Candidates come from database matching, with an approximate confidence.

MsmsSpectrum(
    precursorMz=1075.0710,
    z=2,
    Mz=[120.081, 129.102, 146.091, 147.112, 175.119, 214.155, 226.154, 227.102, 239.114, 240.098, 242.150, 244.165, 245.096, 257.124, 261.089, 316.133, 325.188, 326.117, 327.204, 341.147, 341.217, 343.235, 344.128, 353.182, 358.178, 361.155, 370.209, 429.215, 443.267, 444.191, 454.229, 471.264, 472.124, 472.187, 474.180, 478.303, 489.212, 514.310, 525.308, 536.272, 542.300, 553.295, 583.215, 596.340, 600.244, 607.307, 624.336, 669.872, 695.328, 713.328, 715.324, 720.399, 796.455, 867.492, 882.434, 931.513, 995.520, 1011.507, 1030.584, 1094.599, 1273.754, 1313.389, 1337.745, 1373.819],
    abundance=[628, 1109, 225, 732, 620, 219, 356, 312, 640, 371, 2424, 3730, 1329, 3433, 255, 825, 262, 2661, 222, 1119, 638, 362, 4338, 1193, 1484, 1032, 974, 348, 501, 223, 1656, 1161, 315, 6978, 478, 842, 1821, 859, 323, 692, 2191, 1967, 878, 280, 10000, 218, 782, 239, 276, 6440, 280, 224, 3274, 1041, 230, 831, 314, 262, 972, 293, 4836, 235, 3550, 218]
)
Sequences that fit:
- C[Pyro-carbamidomethyl]SLQQLVPM[Oxidation]LLAPENLVPK, probability 0.70
- other, probability 0.30
Precursor neutral mass: 2148.127 Da
Peak labels: 147.11: y1; 244.17: y2; 343.24: y3; 796.46: y7; 867.49: y8; 1337.75: y12; 344.13: b3; 472.19: b4; 600.24: b5; 713.33: b6; 129.10: y1-H2O; 226.15: y2-H2O; 1273.75: y12-CH4SO; 326.12: b3-H2O; 583.22: b5-NH3; 316.13: a3; 444.19: a4; 214.16: int(LQ-CO); 227.10: int(PE); 242.15: int(LQ); 245.10: int(PM[Oxidation]); 257.12: int(QQ); 327.20: int(NLV); 341.15: int(PEN); 341.22: int(QLV); 358.18: int(PM[Oxidation]L); 370.21: int(LQQ); 454.23: int(PENL); 471.26: int(PM[Oxidation]LL); 542.30: int(PM[Oxidation]LLA); 553.30: int(PENLV)

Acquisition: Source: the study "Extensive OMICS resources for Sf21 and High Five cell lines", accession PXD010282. Organisms in this study: Spodoptera frugiperda and Trichoplusia ni. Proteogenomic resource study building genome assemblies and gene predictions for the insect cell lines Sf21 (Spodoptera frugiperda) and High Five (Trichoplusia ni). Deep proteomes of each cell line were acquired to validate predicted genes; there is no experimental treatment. The sample: strain: Sf21; material: cells; extract: tryptic peptides, high pH reversed-phase prefractionated; method: MaxQuant Andromeda peak list, HCD FTMS. Protease used: trypsin. Note that fragments of known charge are reported as if singly charged.